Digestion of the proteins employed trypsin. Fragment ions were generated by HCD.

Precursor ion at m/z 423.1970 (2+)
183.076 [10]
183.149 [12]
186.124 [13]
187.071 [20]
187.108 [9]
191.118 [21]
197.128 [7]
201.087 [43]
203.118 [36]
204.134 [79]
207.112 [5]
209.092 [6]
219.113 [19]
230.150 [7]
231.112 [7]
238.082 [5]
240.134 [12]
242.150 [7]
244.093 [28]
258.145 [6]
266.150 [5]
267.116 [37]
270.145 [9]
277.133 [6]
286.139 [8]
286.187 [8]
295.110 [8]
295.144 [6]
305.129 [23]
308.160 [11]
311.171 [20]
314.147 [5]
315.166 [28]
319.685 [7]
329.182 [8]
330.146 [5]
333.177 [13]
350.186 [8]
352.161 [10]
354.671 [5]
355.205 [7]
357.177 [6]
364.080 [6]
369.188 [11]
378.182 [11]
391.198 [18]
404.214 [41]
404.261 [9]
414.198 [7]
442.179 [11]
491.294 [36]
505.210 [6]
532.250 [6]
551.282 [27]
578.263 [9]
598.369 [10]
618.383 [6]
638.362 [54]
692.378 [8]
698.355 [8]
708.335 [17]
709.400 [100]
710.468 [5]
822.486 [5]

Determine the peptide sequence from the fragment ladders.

The neutral mass of the precursor (m/z 423.1970, 2+) is 844.379 Da.

In the y series, reading runs from the C-terminus and begins at water plus a proton (19.018):
y2 204.134: +185.116 = a mass that would fit G + K
y3 333.177: +129.043 = E
y4 404.214: +71.037 = A
y5 551.282: +147.068 = F
y6 698.355: +147.073 = F
Subtracting the last y ion from MH+: 147.03 = M(+15.99)

The b ladder begins at 1.007 (a proton) and is read from the N-terminus:
b2 295.110: +294.103 = a mass that would fit F + M(+15.99), or M + Y
b3 442.179: +147.069 = F

So far the sequence reads M(ox)FFAE(185.116 Da), with masses in place of the unread parts.

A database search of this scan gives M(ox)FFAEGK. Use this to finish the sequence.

185.116 = GK (calculated 185.116)
Whole peptide: calculated 844.379 Da, measured 844.379.

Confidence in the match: 99%
Ion assignments:
- 186.124: y2-18
- 187.108: y2-17
- 204.134: y2
- 231.112: b2-64
- 267.116: a2
- 295.110: b2
- 315.166: y3-18
- 333.177: y3
- 378.182: b3-64
- 391.198: p-64^2+
- 404.214: y4
- 442.179: b3
- 551.282: y5
- 578.263: b5-64
- 698.355: y6
Likely also present: AEADGIAFSTKR, charge 3, m/z 422.55; its peaks: b2 201.087, y3 404.261, y4 491.294, y5 638.362, y6 709.400, y7 822.486